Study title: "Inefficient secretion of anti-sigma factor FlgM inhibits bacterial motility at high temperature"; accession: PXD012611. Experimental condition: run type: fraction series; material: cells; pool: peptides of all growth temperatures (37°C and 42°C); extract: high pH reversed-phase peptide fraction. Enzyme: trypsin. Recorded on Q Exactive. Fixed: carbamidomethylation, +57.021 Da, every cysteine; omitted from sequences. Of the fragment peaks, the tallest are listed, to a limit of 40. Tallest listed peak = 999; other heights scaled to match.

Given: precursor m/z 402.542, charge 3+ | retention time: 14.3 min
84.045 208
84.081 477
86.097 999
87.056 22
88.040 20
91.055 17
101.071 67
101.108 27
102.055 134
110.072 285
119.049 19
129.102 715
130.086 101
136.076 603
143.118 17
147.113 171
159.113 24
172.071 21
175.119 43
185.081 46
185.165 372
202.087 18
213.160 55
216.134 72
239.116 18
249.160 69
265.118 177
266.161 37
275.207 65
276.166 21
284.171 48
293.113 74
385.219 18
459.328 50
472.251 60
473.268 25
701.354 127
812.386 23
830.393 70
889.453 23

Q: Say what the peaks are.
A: 84.045 = imm(E-H2O), 84.081 = imm(K-NH3), 86.097 = imm(L/I), 101.071 = imm(Q), 101.108 = imm(K), 102.055 = imm(E), 110.072 = imm(H), 129.102 = y1-H2O, 130.086 = y1-NH3, 136.076 = imm(Y), 147.113 = y1, 185.165 = a2, 213.160 = b2, 239.116 = internal TH, 265.118 = internal YE-CO, 266.161 = y2-H2O, 284.171 = y2, 293.113 = internal YE, 385.219 = y3, 472.251 = y4, 701.354 = y6, 812.386 = y7-H2O, 830.393 = y7

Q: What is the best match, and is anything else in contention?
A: {"VIYETQSTHK": "99%"}

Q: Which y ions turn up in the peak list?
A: y1, y2, y3, y4, y6 and y7.